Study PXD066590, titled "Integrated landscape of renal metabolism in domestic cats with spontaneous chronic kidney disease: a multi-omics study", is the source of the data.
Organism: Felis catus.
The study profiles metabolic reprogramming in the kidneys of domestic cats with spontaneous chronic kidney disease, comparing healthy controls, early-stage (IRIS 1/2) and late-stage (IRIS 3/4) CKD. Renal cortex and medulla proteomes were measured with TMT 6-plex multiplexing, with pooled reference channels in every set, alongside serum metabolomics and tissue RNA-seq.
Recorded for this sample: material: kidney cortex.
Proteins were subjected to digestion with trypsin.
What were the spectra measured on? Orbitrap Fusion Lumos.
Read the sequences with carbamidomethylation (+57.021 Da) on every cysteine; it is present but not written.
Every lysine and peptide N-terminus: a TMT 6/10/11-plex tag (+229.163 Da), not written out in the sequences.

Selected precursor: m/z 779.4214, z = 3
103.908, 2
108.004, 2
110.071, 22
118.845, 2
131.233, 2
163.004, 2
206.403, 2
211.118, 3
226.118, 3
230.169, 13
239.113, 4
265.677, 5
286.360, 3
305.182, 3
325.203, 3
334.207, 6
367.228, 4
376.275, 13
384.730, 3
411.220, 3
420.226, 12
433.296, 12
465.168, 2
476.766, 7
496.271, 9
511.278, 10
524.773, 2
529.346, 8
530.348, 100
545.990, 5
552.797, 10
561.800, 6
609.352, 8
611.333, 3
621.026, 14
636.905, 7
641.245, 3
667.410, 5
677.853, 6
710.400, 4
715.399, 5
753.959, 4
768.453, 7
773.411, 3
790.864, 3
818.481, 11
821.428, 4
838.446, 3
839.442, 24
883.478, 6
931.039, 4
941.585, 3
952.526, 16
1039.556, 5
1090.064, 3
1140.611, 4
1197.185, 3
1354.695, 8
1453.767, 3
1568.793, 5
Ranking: {"HELTEISTVDVDTHPGK": "99%"}
Formula: C96[13C]8H168N24[15N]2O34; Mass error: -0.1 ppm; Explained intensity: 75%; Backbone bonds with an ion: 15 of 16; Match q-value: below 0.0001; From protein: AHNAK nucleoprotein (AHNAK, A0ABI8ARF9); Organism: Felis catus
Peak assignments:
mz,ion
376.275,y1
433.296,y2
530.348,y3
265.677,y3++
667.410,y4
334.207,y4++
768.453,y5
384.730,y5++
883.478,y6
367.228,b1
496.271,b2
609.352,b3
305.182,b3++
710.400,b4
839.442,b5
420.226,b5++
952.526,b6
476.766,b6++
1039.556,b7
1140.611,b8
1354.695,b10
677.853,b10++
1453.767,b11
1568.793,b12
821.428,b5-H2O
411.220,b5-H2O++
511.278,b7-H2O++
561.800,b8-H2O++
611.333,b9-H2O++
773.411,parent-H2O+++
211.118,int(TH-CO)
239.113,int(TH)
110.071,Imm-H
230.169,whole tag